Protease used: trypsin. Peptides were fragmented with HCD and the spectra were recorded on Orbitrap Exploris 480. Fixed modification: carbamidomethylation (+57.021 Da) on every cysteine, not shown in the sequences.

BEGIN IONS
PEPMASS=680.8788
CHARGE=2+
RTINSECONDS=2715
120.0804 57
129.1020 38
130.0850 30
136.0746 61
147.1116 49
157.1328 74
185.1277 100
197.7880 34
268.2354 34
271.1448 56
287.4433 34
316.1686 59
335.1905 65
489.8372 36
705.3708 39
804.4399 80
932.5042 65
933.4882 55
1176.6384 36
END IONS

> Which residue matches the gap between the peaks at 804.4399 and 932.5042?
With a residue mass of 128.0586, glutamine (Q) matches the gap of 128.0643.

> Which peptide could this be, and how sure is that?
ALMLQVEQLSTK
Confidence in the match: near certain

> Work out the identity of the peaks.
129.1020 y1-H2O, 130.0850 y1-NH3, 147.1116 y1, 157.1328 a2, 185.1277 b2, 316.1686 b3, 335.1905 y3, 705.3708 y6, 804.4399 y7, 932.5042 y8, 1176.6384 y10

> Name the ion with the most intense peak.
The peak at m/z 185.1277 is b2: the first 2 residues (AL), charge 1+.

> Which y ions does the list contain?
y1, y3, y6, y7, y8 and y10.